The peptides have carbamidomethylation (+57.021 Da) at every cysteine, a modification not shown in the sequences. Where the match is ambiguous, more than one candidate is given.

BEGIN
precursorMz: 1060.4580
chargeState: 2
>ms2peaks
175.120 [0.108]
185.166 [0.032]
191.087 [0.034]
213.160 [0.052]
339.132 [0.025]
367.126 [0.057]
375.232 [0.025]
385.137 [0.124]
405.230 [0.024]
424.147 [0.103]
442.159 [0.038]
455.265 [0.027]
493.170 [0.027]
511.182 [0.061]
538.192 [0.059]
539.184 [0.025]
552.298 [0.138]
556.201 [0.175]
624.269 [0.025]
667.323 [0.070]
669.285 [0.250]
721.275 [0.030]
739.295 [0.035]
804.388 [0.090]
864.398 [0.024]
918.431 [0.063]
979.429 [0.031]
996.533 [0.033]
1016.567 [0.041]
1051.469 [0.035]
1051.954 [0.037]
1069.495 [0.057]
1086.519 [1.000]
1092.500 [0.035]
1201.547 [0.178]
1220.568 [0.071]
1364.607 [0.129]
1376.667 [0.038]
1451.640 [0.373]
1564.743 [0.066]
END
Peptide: [-17.0265]-QDGTGNISYDPANHDFMVR
Posterior probability: 0.99
Competing matches: none
Modified residues: cyclisation to pyroglutamate on the N-terminus | Formula: C90H130N26O32S | Theoretical neutral mass: 2118.9065 Da | Explained intensity: 83% | From protein: 2-oxoglutarate oxidoreductase subunit KorA (korA2, A0ABY3Z3J2) | Position in protein: 511-529 | Protein's organism: Streptomyces rimosus | Order taken from the database: Q1-T4, P11-A12, M17-V18
Assigned peaks:
y1	175.120
b4-H2O	367.126
b4	385.137
y3	405.230
b5-H2O	424.147
b5	442.159
b6-H2O	538.192
y4	552.298
b6	556.201
y5	667.323
b7	669.285
b8-NH3	739.295
y6	804.388
y7	918.431
p-H2O²⁺	1051.469
p-NH3²⁺	1051.954
y9-NH3	1069.495
y9	1086.519
y10	1201.547
y11	1364.607
y12	1451.640
y13	1564.743

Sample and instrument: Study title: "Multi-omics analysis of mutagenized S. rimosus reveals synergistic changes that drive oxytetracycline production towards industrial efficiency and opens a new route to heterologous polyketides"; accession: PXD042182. Sample organism: Streptomyces rimosus subsp. rimosus. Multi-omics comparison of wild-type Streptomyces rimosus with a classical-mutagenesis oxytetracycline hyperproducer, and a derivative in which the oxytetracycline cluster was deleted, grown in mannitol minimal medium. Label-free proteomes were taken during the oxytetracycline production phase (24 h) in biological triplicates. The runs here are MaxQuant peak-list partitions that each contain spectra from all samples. Digested with trypsin. The mass spectrometer used for acquisition was Q Exactive HF. Charge deconvolution was applied to those fragments whose charge was readable.